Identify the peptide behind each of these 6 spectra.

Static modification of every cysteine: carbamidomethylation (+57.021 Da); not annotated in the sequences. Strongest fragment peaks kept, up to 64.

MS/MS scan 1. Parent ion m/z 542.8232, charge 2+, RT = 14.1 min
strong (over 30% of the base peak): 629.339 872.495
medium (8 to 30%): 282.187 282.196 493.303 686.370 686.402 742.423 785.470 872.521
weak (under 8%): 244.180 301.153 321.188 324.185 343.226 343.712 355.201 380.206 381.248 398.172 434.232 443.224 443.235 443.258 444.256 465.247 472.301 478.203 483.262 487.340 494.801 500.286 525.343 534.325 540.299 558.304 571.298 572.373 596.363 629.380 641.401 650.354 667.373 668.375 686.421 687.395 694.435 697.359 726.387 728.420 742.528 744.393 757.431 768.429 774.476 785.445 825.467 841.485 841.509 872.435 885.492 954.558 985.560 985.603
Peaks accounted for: {"301.153": "internal SVN", "355.201": "y_3-18", "381.248": "b_4-18", "443.224": "internal NKAE", "641.401": "b_6", "668.375": "y_6-18", "686.370": "y_6", "694.435": "b_7-18", "768.429": "y_7-17", "785.445": "y_7", "841.485": "b_8", "872.495": "y_8", "985.560": "y_9"}
Candidate peptides:
1. VISVNKAEPK | very strong, 98%
Elemental formula: C48H85N13O15; Bond coverage: 6 of 9; Measured neutral mass: 1083.632 Da

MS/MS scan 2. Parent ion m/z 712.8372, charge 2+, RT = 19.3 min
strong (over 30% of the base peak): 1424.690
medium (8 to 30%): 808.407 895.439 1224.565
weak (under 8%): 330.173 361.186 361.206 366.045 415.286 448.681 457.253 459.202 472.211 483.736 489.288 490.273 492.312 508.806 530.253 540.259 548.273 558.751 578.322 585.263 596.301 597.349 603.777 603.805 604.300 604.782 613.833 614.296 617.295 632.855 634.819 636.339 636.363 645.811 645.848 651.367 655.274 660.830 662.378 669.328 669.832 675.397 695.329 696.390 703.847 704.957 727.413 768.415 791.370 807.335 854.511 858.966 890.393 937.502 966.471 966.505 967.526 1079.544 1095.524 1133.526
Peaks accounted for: {"330.173": "b_3", "361.186": "y_3", "483.736": "y_9^2", "489.288": "y_4", "530.253": "b_5", "548.273": "y_10^2", "603.777": "y_11-18^2", "617.295": "b_6", "636.363": "y_5", "669.328": "y_12^2", "703.847": "precursor-18^2", "791.370": "y_7-17", "808.407": "y_7", "895.439": "y_8", "966.471": "y_9", "1095.524": "y_10", "1224.565": "y_11", "1424.690": "precursor"}
Candidate peptides:
1. SLEEASGDFKGER | very strong, 99%
Elemental formula: C59H93N17O24; Bond coverage: 9 of 12; Measured neutral mass: 1423.660 Da

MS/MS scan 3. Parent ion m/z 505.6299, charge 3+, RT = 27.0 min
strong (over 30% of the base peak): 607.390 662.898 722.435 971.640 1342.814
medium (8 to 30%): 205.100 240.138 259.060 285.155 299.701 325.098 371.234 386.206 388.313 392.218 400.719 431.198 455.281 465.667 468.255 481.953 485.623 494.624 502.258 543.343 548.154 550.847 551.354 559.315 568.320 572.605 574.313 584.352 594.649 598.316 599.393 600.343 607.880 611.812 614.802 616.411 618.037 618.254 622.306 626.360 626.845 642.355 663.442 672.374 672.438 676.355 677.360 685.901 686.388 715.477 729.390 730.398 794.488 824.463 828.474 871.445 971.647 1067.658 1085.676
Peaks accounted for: {"299.701": "y_5-18^2", "371.234": "internal LEK", "400.719": "b_7^2", "550.847": "y_9^2", "599.393": "y_5-17", "607.390": "y_10^2", "616.411": "y_5", "662.898": "y_11-18^2", "672.374": "b_6", "715.477": "y_6", "722.435": "y_12^2", "971.640": "y_8", "1342.814": "y_11"}
Candidate peptides:
1. ATELEKQVEVLKK | very strong, 99%
Elemental formula: C67H119N17O22; Bond coverage: 8 of 12; Measured neutral mass: 1513.868 Da

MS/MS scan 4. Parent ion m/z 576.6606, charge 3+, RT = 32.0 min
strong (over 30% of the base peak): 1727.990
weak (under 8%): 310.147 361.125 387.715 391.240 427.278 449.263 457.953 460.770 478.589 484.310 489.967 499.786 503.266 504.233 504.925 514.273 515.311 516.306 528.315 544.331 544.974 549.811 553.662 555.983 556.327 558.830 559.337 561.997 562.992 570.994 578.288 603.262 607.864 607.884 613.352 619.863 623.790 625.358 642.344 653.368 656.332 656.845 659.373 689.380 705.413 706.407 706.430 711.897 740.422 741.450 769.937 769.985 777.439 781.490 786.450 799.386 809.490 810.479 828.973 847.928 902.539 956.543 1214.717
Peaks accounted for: {"514.273": "b_5", "544.331": "y_5", "549.811": "y_10-17^2", "570.994": "precursor-17^3", "607.864": "y_11^2", "613.352": "b_6", "642.344": "y_6-17", "659.373": "y_6", "705.413": "y_13-18^2", "769.937": "y_14-17^2", "777.439": "b_15^2", "828.973": "y_15^2", "956.543": "b_9", "1214.717": "y_11", "1727.990": "precursor"}
Candidate peptides:
1. ATQGRVPVFLDGGVRR | strong, 90%
Elemental formula: C75H126N26O21; Bond coverage: 7 of 15; Measured neutral mass: 1726.960 Da

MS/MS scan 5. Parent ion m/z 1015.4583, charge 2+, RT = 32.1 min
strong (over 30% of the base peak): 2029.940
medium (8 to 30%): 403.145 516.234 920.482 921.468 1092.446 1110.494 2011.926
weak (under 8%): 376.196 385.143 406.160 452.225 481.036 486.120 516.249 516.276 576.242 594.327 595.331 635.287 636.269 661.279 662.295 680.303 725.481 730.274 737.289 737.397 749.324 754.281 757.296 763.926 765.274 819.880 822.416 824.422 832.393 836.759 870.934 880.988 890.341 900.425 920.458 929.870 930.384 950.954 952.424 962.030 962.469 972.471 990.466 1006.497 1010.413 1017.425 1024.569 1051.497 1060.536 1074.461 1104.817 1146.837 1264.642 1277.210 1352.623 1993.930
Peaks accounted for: {"376.196": "y_3", "385.143": "b_4-18", "403.145": "b_4", "516.234": "b_5", "516.249": "y_9-18^2", "661.279": "b_6-18", "749.324": "y_13-17^2", "900.425": "y_16^2", "920.458": "y_8", "950.954": "y_17^2", "1092.446": "b_10-18"}
Candidate peptides:
1. ETGDIYSTNEPQTAFNSR | strong, 90%
Elemental formula: C85H128N24O34; Bond coverage: 6 of 17; Measured neutral mass: 2028.902 Da

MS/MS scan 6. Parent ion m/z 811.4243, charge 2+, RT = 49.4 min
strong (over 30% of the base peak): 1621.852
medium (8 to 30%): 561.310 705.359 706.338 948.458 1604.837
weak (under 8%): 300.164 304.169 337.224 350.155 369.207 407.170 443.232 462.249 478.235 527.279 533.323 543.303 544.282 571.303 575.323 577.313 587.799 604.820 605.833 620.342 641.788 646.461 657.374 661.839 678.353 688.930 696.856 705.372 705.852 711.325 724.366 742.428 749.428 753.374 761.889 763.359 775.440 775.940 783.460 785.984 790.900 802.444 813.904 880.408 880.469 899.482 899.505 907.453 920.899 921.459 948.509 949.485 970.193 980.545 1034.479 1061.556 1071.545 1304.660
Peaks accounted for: {"478.235": "y_4", "543.303": "b_5-18", "544.282": "b_5-17", "561.310": "b_5", "577.313": "y_5", "604.820": "y_10^2", "657.374": "b_6-17", "661.839": "y_11^2", "705.359": "y_12^2", "706.338": "y_6-18", "724.366": "y_6", "753.374": "y_13-17^2", "761.889": "y_13^2", "880.469": "b_8-18", "948.458": "y_8", "1061.556": "y_9", "1304.660": "y_11-18", "1621.852": "precursor"}
Candidate peptides:
1. VLSNFLHSFVESSR | strong, 90%
Elemental formula: C73H112N20O22; Bond coverage: 9 of 13; Measured neutral mass: 1620.834 Da

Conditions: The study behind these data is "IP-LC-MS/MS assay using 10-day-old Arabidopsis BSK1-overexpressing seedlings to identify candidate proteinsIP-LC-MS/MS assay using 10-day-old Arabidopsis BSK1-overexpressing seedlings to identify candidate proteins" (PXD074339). Source organism: Arabidopsis thaliana. Sample conditions: material: seedlings; time: 10 days; extract: anti-GFP immunoprecipitation. Enzymatic digestion was performed using trypsin. The fragmentation method was CID, and the measurements were made on timsTOF Pro.